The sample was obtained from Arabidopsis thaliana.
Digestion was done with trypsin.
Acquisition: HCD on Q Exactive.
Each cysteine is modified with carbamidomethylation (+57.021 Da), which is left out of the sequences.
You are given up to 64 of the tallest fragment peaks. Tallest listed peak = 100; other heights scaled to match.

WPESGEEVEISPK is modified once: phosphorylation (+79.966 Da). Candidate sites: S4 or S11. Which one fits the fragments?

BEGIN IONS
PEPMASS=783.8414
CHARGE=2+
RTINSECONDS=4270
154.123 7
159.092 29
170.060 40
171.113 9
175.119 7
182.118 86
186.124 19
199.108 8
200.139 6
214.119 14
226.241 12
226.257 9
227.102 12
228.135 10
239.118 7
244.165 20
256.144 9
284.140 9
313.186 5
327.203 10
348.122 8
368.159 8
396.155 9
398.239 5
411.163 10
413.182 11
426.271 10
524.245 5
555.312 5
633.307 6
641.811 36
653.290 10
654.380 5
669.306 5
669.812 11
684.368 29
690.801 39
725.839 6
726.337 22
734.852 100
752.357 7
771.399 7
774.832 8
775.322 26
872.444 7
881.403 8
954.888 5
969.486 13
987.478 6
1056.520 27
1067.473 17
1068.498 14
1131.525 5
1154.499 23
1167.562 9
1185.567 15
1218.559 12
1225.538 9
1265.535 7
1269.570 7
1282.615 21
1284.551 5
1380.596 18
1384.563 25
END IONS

S11 carries the modification: WPESGEEVEIS(ph)PK. Looking at y3 at 411.163, y5 at 653.290 and y9 at 1067.473, the match is with S11, not with S4.

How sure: 0.99
Interpreted peaks:
244.17: y2
411.16: y3
524.25: y4
653.29: y5
752.36: y6
881.40: y7
1067.47: y9
1154.50: y10
1380.60: y12
690.80: y12²⁺
284.14: b2
413.18: b3
313.19: y3-H3PO4
426.27: y4-H3PO4
555.31: y5-H3PO4
654.38: y6-H3PO4
969.49: y9-H3PO4
1056.52: y10-H3PO4
1185.57: y11-H3PO4
1265.54: y11-H2O
1282.62: y12-H3PO4
641.81: y12-H3PO4²⁺
1225.54: b11-H3PO4
256.14: a2
734.85: parent-H3PO4²⁺
774.83: parent-H2O²⁺
775.32: parent-NH3²⁺
199.11: int(PE-CO)
227.10: int(PE)
159.09: immonium W